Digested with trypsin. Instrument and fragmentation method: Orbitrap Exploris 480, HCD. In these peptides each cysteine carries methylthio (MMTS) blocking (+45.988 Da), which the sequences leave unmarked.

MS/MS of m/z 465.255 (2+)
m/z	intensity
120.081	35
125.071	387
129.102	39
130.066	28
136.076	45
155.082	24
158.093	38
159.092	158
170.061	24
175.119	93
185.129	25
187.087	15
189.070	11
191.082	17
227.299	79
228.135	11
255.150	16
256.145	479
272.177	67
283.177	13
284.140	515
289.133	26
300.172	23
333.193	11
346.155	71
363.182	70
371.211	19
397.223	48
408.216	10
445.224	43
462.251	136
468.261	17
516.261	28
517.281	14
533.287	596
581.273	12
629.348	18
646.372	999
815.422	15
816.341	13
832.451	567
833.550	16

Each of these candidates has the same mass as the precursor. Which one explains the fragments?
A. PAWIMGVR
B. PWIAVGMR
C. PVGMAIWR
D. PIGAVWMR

The answer is B.

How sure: very high
Peak labels: {"y1-17": 158.093, "imm(W)": 159.092, "y1": 175.119, "IA internal": 185.129, "GM internal": 189.070, "AVG internal": 228.135, "a2": 256.145, "WI-28 internal": 272.177, "b2": 284.140, "y2-17": 289.133, "WI internal": 300.172, "y3-17": 346.155, "y3": 363.182, "WIA internal": 371.211, "b3": 397.223, "y7-17^2+": 408.216, "y4-17": 445.224, "y4": 462.251, "b4": 468.261, "y5-17": 516.261, "y5": 533.287, "y6-17": 629.348, "y6": 646.372, "y7-17": 815.422, "y7": 832.451}